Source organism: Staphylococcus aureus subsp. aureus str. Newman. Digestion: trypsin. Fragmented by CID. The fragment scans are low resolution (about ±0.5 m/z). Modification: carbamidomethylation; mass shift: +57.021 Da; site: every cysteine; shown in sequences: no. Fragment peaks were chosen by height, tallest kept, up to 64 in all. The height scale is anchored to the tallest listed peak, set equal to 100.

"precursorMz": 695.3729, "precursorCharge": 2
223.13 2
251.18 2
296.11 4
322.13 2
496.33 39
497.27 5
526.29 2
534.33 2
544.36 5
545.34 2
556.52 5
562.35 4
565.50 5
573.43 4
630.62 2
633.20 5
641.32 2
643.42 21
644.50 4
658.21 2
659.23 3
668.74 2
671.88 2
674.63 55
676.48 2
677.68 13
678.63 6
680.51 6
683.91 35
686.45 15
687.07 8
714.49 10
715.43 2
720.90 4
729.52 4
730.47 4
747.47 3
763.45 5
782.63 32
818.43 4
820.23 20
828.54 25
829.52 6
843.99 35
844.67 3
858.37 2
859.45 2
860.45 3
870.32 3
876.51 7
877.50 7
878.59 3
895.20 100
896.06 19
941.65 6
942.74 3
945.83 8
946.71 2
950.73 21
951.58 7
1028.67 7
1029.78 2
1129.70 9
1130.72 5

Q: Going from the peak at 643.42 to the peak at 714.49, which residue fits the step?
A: The gap comes to 71.07. The residue that fits is alanine (A), residue mass 71.04.

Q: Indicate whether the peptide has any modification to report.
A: Modified: yes (a heavy SILAC label on R12).

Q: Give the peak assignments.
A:
496.33,y4
643.42,y5
714.49,y6
828.54,y7
941.65,y8
1028.67,y9
1129.70,y10
565.50,y10++
562.35,b5
676.48,b6
747.47,b7
544.36,b5-H2O
729.52,b7-H2O
730.47,b7-NH3
876.51,b8-H2O
877.50,b8-NH3
534.33,a5
686.45,prec-H2O++
497.27,y4 isotope
545.34,b5-H2O isotope
644.50,y5 isotope
715.43,y6 isotope
829.52,y7 isotope
878.59,b8-NH3 isotope
942.74,y8 isotope
1029.78,y9 isotope
1130.72,y10 isotope

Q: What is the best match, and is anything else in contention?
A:
1) FLTSLNAFPVDR(+10.01), near certain

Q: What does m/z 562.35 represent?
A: The ion observed at m/z 562.35 is b5. It represents the first 5 residues (FLTSL), charge 1+.

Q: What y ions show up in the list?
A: y4, y5, y6, y7, y8, y9 and y10.